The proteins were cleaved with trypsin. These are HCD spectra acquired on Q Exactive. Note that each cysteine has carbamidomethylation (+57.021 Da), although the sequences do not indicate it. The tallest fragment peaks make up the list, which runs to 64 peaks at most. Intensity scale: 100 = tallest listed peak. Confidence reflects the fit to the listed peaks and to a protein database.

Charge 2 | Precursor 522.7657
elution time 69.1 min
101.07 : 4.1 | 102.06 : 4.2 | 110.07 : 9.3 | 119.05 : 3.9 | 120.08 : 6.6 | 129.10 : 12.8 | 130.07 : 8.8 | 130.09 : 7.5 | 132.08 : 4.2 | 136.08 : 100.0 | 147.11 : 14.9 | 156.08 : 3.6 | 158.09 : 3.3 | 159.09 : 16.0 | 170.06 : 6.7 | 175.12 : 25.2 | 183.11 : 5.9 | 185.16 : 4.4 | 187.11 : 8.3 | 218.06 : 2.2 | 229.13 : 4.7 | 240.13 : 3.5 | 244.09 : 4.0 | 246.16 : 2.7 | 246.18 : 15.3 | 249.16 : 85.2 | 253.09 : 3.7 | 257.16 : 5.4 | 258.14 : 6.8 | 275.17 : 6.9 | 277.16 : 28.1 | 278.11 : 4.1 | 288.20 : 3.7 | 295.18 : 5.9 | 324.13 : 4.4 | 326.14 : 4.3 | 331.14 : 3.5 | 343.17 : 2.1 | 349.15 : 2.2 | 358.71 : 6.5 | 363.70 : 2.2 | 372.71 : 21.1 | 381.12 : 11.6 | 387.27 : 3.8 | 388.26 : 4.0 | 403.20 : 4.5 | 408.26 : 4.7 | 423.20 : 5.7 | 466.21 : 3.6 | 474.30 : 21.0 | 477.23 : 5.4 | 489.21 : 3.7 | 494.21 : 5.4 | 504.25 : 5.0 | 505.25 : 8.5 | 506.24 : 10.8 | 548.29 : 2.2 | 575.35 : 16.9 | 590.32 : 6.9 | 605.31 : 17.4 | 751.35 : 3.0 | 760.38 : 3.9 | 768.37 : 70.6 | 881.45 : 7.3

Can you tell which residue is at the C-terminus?
K (lysine).

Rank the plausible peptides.
- YIYGCLQK	0.90

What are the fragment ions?
y1 at 147.11 | y2 at 275.17 | y3 at 388.26 | y4 at 548.29 | y5 at 605.31 | y6 at 768.37 | y7 at 881.45 | b2 at 277.16 | y1-H2O at 129.10 | y1-NH3 at 130.09 | y2-H2O at 257.16 | y2-NH3 at 258.14 | a2 at 249.16 | int. GC at 218.06 | int. GCL at 331.14 | int. YGC at 381.12 | int. IYGC at 494.21 | Q immonium at 101.07 | Y immonium at 136.08